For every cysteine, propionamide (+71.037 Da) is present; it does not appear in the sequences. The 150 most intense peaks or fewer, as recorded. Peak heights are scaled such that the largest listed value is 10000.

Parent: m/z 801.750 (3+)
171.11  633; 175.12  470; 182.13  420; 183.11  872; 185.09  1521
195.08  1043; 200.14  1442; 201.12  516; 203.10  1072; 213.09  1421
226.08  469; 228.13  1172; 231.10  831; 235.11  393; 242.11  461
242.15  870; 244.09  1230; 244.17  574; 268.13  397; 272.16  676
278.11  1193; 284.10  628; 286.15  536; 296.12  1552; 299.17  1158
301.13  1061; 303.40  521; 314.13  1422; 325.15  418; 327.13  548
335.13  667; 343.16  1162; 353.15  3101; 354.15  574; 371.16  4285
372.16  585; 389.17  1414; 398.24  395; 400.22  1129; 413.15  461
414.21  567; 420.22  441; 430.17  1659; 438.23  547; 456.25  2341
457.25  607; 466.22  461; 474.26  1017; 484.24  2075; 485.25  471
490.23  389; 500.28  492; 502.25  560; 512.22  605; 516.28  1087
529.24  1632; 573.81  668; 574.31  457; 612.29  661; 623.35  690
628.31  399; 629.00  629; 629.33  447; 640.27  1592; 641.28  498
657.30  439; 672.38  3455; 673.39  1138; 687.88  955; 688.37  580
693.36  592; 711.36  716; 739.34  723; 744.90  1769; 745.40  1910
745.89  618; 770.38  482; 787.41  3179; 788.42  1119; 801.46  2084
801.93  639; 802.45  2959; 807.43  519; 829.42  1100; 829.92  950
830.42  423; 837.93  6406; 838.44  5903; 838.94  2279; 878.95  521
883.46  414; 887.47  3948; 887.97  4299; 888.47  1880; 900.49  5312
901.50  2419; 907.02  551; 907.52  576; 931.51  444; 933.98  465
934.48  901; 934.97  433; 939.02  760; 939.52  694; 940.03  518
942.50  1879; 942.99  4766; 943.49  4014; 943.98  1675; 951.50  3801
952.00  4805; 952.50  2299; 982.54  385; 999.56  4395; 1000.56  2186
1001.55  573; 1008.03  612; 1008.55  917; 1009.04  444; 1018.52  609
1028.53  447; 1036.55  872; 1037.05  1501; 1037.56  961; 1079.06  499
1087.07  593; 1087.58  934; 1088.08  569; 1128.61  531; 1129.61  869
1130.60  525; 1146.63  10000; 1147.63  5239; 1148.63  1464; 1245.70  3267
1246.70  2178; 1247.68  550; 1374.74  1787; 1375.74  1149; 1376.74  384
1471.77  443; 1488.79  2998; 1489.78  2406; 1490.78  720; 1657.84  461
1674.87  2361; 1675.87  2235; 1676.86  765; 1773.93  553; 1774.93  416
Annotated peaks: y(5) at 516.28, y(6) +R at 672.38, y(7) +D at 787.41, y(8) +I at 900.49, y(9) +V at 999.56, y(9)++ at 500.28, y(10) +F at 1146.63, y(10)++ at 573.81, y(11) +V at 1245.70, y(11)++ at 623.35, y(12) +E at 1374.74, y(12)++ at 687.88, y(13) +N at 1488.79, y(13)++ at 744.90, y(14) +W at 1674.87, y(14)++ at 837.93, y(15) +V at 1773.93, y(15)++ at 887.47, y(16)++ +Q at 951.50, y(17)++ +I at 1008.03, y(18)++ +G at 1036.55, y(19)++ +T at 1087.07, b(2) +ET at 231.10, b(4) +TG at 389.17, b(5) +I at 502.25, y(7)-NH3 at 770.38, y(8)-NH3 at 883.46, y(9)-NH3 at 982.54, y(10)-H2O at 1128.61, y(10)-NH3 at 1129.61, y(13)-NH3 at 1471.77, y(14)-NH3 at 1657.84, y(14)-NH3++ at 829.42, y(15)-NH3++ at 878.95, y(16)-H2O++ at 942.50, y(16)-NH3++ at 942.99, b(2)-H2O at 213.09, b(3)-H2O at 314.13, b(4)-H2O at 371.16, b(5)-H2O at 484.24, a(2) at 203.10, a(5) at 474.26, internal GI at 171.11, internal QV-CO at 200.14, internal NE-H2O at 226.08, internal QV at 228.13, internal IQ at 242.15, internal NE at 244.09, internal TGI at 272.16, internal VW at 286.15, internal GIQ at 299.17, internal WN at 301.13, internal NEV-H2O at 325.15, internal NEV at 343.16, internal GIQV at 398.24, internal TGIQ at 400.22, internal QVW at 414.21, internal WNE at 430.17, internal NEVF at 490.23, internal VWNE at 529.24, b(4)-H2O 13C at 372.16, b(5)-H2O 13C at 485.25, y(10)++ 13C at 574.31, y(6) 13C at 673.39, y(13)++ 13C at 745.40, y(13)++ 13C2 at 745.89, y(7) 13C at 788.42, y(14)++ 13C at 838.44, y(14)++ 13C2 at 838.94, y(15)++ 13C at 887.97, y(15)++ 13C2 at 888.47, y(8) 13C at 901.50, y(16)-NH3++ 13C at 943.49, y(16)-NH3++ 13C2 at 943.98, y(16)++ 13C at 952.00, y(16)++ 13C2 at 952.50, y(9) 13C at 1000.56, y(18)++ 13C at 1037.05, y(18)++ 13C2 at 1037.56, y(19)++ 13C at 1087.58, y(19)++ 13C2 at 1088.08, y(10) 13C at 1147.63, y(10) 13C2 at 1148.63, y(11) 13C at 1246.70, y(12) 13C at 1375.74, y(12) 13C2 at 1376.74, y(14) 13C at 1675.87, y(15) 13C at 1774.93
Proposed peptide: ETTGIQVWNEVFVIDRPNGTK
P(correct): 99%
Chemical formula: C107H167N29O34; Calculated monoisotopic mass: 2402.2230 Da; Intensity explained: 76%; Cleavages seen: 15 of 20; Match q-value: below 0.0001; Organism: Homo sapiens; Order taken from the database: E1-T2, P17-K21

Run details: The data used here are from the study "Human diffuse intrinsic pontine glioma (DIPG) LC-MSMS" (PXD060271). Sampled organism(s): Homo sapiens. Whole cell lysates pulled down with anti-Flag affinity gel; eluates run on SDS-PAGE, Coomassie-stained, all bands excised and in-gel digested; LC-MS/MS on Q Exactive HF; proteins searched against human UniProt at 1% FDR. Peptides were generated by digestion with trypsin. Acquired on Q Exactive HF with HCD.